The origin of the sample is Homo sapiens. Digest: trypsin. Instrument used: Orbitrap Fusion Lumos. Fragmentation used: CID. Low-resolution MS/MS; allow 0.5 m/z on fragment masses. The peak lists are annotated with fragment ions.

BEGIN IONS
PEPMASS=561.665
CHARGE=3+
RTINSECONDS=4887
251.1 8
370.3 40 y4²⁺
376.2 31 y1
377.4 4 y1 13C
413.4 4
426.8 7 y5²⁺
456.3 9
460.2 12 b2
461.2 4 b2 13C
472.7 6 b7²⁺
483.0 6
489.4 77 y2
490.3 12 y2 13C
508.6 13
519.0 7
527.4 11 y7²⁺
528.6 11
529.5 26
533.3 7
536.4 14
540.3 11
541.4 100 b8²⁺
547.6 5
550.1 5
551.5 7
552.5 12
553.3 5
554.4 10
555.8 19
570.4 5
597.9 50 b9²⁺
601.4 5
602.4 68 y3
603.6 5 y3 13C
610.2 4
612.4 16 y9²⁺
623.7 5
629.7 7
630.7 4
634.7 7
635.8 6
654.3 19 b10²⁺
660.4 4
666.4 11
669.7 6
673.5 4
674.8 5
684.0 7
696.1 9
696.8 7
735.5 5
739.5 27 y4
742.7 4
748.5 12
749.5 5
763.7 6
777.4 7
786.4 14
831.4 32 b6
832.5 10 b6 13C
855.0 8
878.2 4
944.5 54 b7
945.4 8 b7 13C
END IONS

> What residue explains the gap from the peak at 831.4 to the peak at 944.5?
The gap comes to 113.1. The residue that fits is leucine or isoleucine (L/I), residue mass 113.1.

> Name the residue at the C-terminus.
K (lysine).

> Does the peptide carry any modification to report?
Yes. Modification list: a TMT 6/10/11-plex tag on the N-terminus and a TMT 6/10/11-plex tag on K11.

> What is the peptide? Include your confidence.
[TMT6plex]-DDLGSNIHLLK[TMT6plex] (99%)

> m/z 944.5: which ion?
Identity of m/z 944.5: b7 - the first 7 residues (DDLGSNI), charge 1+.

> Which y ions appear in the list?
y1, y2, y3, y4, y5, y7 and y9.